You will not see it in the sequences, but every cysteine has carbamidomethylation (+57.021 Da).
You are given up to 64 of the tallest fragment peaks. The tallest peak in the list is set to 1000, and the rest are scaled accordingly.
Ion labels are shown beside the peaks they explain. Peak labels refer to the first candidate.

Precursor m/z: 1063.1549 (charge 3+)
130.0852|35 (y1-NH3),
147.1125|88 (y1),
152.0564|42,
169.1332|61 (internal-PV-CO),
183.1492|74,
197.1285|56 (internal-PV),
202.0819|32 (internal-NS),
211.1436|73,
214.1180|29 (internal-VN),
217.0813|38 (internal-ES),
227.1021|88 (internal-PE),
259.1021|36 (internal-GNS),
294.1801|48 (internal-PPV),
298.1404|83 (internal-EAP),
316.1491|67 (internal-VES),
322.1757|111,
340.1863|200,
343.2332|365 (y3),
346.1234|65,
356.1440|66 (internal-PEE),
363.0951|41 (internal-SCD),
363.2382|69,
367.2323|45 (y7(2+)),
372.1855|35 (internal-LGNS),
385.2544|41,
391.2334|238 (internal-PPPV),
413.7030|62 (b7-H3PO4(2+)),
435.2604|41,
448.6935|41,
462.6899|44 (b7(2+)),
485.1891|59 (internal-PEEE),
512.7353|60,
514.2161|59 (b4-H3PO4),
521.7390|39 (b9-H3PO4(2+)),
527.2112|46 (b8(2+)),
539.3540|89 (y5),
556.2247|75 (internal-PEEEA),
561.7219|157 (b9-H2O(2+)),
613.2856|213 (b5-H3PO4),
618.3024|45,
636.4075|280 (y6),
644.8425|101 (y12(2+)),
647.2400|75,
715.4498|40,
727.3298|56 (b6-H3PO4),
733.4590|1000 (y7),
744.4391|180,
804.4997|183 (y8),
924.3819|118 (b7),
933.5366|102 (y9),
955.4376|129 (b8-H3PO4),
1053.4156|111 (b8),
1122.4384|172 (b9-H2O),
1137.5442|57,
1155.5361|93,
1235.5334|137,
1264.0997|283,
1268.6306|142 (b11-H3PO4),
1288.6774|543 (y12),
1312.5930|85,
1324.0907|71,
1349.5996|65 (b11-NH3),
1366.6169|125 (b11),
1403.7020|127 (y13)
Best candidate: CRQS[Phospho]VNVESILGNSCDPEEEAPPPVPVK 99%
Modified residues: phosphorylation on S4
Calculated monoisotopic mass: 3186.4363 Da
Precursor mass error: +2.1 ppm
Matched intensity: 75%
From protein: Phosphoprotein associated with glycosphingolipid-enriched microdomains 1 (PAG1, Q9NWQ8)
Residues: 236-263
Taxon: Homo sapiens

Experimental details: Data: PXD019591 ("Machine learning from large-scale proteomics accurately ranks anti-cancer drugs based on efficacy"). Derived from Homo sapiens. Sample details: material: cancer cell line. Proteins were digested with trypsin. Mass spectrometer: Q Exactive Plus.